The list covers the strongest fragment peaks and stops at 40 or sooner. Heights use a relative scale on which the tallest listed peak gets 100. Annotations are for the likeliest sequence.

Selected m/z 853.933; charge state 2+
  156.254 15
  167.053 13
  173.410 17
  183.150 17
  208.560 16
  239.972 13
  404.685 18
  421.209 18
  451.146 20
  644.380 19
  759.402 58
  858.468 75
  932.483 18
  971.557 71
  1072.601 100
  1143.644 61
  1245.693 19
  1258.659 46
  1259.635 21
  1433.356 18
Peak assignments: 644.380 [y5], 759.402 [y6 +D], 858.468 [y7 +V], 971.557 [y8 +L], 1072.601 [y9 +T], 1143.644 [y10 +A], 1258.659 [y11 +D], 451.146 [DGYD internal]
Leading candidate: LDGYDATLVDNELIR
Confidence: firm
Other possibilities: nothing close
Molecular formula: C74H119N19O27 | Share of listed intensity explained: 69% | Bonds covered: 7 of 14 | Source protein: Putative metallo-hydrolase (FEAC_01170, A0A0D8FY33) | Position in protein: 92-106 | Specificity: one end was not made by the enzyme | Residues whose order the peaks leave open: L1-Y4, N11-R15

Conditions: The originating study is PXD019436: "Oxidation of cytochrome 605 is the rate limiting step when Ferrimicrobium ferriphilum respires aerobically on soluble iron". The origin of the sample is Ferrimicrobium acidiphilum DSM 19497. Digestion protease: trypsin. Spectra were acquired by HCD fragmentation; the instrument was Orbitrap Fusion.